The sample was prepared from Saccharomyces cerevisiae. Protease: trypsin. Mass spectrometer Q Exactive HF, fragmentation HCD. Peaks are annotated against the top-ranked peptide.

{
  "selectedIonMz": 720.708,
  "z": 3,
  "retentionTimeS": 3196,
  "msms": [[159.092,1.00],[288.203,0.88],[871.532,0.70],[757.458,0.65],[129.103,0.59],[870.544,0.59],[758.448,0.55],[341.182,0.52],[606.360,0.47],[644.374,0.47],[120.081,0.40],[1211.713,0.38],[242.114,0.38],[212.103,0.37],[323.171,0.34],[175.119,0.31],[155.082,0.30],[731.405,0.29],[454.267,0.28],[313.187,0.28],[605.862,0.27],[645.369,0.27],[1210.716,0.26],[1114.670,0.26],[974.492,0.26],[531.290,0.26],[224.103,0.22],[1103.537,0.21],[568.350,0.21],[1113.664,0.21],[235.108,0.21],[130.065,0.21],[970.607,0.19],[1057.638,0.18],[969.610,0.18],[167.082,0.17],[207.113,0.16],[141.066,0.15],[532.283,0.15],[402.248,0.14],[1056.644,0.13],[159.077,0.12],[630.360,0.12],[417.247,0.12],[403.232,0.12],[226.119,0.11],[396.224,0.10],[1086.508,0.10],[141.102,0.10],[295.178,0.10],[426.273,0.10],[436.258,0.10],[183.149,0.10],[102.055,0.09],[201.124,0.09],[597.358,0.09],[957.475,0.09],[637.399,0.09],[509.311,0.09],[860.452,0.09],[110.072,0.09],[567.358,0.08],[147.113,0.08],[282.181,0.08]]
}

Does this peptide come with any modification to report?
No modifications to list.

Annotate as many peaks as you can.
175.119 is y_1 +R, 288.203 is y_2 +L, 417.247 is y_3 +E, 630.360 is y_5 +NV, 731.405 is y_6 +T, 860.452 is y_7 +E, 974.492 is y_8 +N, 1103.537 is y_9 +E, 235.108 is b_2 +SF, 644.374 is b_6, 436.258 is b_8++ +NL, 957.475 is y_8-NH3, 1086.508 is y_9-NH3, 207.113 is a_2, 282.181 is int PIA, 396.224 is int PIAN, 509.311 is int PIANL, 102.055 is imm E, 120.081 is imm F, 159.092 is imm W

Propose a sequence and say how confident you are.
SFKPIANLWENETNVELR, 95%

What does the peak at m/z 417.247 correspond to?
The signal at m/z 417.247 corresponds to y_3, namely the last 3 residues (ELR), charge 1+.

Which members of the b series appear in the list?
b2, b6 and b8.

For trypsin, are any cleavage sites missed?
No site was missed.

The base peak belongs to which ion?
m/z 159.092 is imm W: the immonium ion of tryptophan.